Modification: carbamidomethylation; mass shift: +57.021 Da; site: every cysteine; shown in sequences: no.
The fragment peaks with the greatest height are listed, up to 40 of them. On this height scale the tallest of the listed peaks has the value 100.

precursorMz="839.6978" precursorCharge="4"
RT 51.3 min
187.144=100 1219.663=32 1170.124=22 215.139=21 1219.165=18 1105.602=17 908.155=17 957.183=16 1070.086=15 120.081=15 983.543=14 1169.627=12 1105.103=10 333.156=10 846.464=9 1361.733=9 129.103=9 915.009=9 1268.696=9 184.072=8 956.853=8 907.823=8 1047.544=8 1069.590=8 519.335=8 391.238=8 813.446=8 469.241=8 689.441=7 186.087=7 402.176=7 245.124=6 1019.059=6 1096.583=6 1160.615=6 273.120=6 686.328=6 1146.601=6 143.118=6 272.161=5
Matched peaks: 120.081 -> imm F | 129.103 -> y1-H2O | 186.087 -> internal GQ | 187.144 -> a2 | 215.139 -> b2 | 272.161 -> b3 | 273.120 -> internal GSGA | 333.156 -> internal FGQ | 391.238 -> y3 | 469.241 -> b6-H2O | 519.335 -> y4 | 689.441 -> y6 | 907.823 -> y26(3+) | 908.155 -> y26(3+) iso1 | 915.009 -> y17(2+) | 956.853 -> y27(3+) | 957.183 -> y27(3+) iso1 | 983.543 -> y18(2+) | 1019.059 -> y19(2+) | 1047.544 -> y31(3+) | 1069.590 -> y20(2+) | 1070.086 -> y20(2+) iso1 | 1096.583 -> y21-NH3(2+) | 1105.103 -> y21(2+) | 1105.602 -> y21(2+) iso1 | 1160.615 -> y22-H2O(2+) | 1169.627 -> y22(2+) | 1170.124 -> y22(2+) iso1 | 1219.165 -> y23(2+) | 1219.663 -> y23(2+) iso1 | 1268.696 -> y24(2+)
Suggested sequence: TLGSGAFGQVVEATAHGLSHSQATMKVAVKMLK picked at isotope +1
Certainty: 90%
PTMs: none; Matched intensity: 87%; Cleavages seen: 15 of 32; Source protein: Platelet-derived growth factor receptor beta (PDGFRB, P09619); Residues: 605-637; Order not fixed by the main ion series: T1-L2, S4-A6, G8-Q9, G17-V27, A28-V29, M31-K33

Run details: Sampled organism(s): Homo sapiens. Enzyme: trypsin. Fragmentation was carried out by HCD.